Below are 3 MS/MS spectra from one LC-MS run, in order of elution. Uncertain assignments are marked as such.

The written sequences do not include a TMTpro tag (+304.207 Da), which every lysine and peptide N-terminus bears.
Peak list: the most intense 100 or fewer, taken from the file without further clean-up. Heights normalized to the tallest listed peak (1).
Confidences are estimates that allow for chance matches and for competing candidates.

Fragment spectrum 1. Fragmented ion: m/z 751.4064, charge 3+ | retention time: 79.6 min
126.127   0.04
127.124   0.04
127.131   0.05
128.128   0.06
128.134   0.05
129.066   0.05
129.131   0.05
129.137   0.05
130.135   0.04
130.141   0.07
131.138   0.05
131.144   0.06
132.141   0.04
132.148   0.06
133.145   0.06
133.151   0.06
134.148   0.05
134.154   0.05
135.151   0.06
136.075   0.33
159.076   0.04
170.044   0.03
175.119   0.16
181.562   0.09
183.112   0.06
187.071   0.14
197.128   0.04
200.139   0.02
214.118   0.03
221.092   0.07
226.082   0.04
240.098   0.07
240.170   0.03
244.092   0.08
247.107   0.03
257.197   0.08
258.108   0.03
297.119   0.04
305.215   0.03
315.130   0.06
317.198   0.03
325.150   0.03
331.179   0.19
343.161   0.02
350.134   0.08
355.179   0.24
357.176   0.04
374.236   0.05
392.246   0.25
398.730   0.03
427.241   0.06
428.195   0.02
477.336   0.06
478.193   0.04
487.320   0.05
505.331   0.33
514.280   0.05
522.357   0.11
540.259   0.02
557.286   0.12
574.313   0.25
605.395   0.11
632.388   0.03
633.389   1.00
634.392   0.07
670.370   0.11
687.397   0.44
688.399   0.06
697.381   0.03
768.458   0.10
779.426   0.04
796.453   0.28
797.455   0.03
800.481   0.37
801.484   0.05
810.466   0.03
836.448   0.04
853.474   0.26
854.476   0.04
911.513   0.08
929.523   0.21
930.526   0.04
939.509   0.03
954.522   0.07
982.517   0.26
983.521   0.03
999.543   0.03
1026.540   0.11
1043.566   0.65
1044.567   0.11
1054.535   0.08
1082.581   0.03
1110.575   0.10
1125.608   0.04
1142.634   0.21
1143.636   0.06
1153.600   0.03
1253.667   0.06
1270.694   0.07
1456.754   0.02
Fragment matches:
y12 1270.694
y14 1456.754
b4 796.453
b5 853.474
b6 982.517
y12-NH3 1253.667
b4-NH3 779.426
b5-NH3 836.448
a4 768.458
a6 954.522
immonium Y 136.075
intact tag 305.215
tag reporter 126.127
tag reporter 127.124
tag reporter 127.131
tag reporter 128.128
tag reporter 128.134
tag reporter 129.131
tag reporter 129.137
tag reporter 130.135
tag reporter 130.141
tag reporter 131.138
tag reporter 131.144
tag reporter 132.141
tag reporter 132.148
tag reporter 133.145
tag reporter 133.151
tag reporter 134.148
tag reporter 134.154
tag reporter 135.151
b4 isotope 797.455
b5 isotope 854.476
b6 isotope 983.521
Rank 1: QYLSGELEVELTPQGTLA [probable, 85%]
Explained intensity: 26%
Bonds covered: 3 of 17
Protein's organism: Homo sapiens
Observed mass: 2251.197 Da

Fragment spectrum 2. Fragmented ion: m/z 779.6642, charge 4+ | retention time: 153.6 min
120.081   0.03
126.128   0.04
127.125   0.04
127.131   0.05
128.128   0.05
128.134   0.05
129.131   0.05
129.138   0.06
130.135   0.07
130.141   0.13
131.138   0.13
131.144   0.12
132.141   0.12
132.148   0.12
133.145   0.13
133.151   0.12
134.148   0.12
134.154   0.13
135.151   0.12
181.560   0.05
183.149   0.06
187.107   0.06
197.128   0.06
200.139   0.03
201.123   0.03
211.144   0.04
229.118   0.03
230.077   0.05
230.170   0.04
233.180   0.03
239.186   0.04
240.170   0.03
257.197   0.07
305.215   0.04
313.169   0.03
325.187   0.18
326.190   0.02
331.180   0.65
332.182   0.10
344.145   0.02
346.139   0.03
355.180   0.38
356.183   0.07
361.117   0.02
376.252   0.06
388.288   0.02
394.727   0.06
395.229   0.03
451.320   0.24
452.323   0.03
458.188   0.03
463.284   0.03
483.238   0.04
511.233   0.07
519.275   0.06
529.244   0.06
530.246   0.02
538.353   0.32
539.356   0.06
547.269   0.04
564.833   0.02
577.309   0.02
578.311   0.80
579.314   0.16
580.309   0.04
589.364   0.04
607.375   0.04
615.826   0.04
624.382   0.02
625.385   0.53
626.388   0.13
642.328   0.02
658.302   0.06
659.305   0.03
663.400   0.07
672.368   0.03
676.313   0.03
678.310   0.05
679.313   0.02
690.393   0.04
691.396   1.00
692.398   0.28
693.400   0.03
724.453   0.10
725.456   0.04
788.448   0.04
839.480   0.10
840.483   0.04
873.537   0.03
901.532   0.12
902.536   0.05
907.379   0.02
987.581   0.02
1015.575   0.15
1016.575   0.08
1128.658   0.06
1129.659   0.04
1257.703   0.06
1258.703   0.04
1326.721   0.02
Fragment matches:
y1 451.320
b10-H2O(2+) 624.382
immonium F 120.081
intact tag 305.215
tag reporter 126.128
tag reporter 127.125
tag reporter 127.131
tag reporter 128.128
tag reporter 128.134
tag reporter 129.131
tag reporter 129.138
tag reporter 130.135
tag reporter 130.141
tag reporter 131.138
tag reporter 131.144
tag reporter 132.141
tag reporter 132.148
tag reporter 133.145
tag reporter 133.151
tag reporter 134.148
tag reporter 134.154
tag reporter 135.151
y1 isotope 452.323
Rank 1: VLAAALGDLHAAN(+0.98)QM(+15.99)EEFAVEYK [uncertain, 40%]; else VLAAALGDLHAANQ(+0.98)M(+15.99)EEFAVEYK [outside chance, 10%]; else VLAAALGDLHAANQM(+15.99)EEFAVEYK via the M+1 peak [outside chance, 10%]; else ASFNHFDKDHGGALGPEEFK [outside chance, 5%]
Observed mass: 3114.628 Da

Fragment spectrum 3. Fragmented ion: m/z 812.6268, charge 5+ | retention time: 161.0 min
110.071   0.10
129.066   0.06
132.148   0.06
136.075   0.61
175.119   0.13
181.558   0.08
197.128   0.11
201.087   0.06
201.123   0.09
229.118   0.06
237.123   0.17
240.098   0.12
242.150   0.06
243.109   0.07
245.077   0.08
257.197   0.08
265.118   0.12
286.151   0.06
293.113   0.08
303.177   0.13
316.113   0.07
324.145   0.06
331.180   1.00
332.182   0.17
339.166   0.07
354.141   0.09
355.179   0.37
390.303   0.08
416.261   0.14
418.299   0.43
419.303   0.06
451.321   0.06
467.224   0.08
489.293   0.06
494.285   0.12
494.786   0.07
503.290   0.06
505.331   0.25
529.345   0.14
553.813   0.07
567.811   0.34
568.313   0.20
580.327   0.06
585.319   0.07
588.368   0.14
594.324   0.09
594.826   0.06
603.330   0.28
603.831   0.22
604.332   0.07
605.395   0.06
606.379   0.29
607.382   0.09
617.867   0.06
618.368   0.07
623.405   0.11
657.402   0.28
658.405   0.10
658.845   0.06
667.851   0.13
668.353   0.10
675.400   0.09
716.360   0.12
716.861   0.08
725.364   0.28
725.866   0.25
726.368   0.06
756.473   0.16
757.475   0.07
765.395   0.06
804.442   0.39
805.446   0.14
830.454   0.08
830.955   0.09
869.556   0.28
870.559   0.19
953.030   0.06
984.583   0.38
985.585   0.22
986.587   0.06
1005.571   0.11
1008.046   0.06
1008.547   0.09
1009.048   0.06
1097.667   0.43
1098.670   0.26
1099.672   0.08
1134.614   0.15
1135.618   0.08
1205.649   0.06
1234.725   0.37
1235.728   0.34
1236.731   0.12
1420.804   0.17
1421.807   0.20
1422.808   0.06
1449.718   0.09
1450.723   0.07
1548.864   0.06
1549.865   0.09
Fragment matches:
y1 175.119
y8(2+) 503.290
y9(2+) 567.811
b6 1005.571
b7 1134.614
y8-H2O(2+) 494.285
tag reporter 132.148
y8-H2O(2+) isotope 494.786
y9(2+) isotope 568.313
b7 isotope 1135.618
Rank 1: IPMDIMEQQPFLSDSKPSDRERSPTFLER via the M+1 peak [uncertain, 55%]; else IQEELEHLNQASEEINQVELQLDEARTTYRR [outside chance, 5%]
Observed mass: 4058.098 Da (M+1 peak)

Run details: The analysed material came from Homo sapiens. The study develops a plate-based, low-input, 18-plex TMT reactive cysteine profiling platform and uses it to screen electrophile libraries and covalent drugs for cysteine engagement in native human cell proteomes. Compound-treated lysates are labelled with a desthiobiotin iodoacetamide probe, multiplexed with TMT, enriched on streptavidin and analysed by LC-MS/MS. Enzymatic digestion was performed using trypsin. Fragmentation by HCD; spectra measured on Orbitrap Eclipse.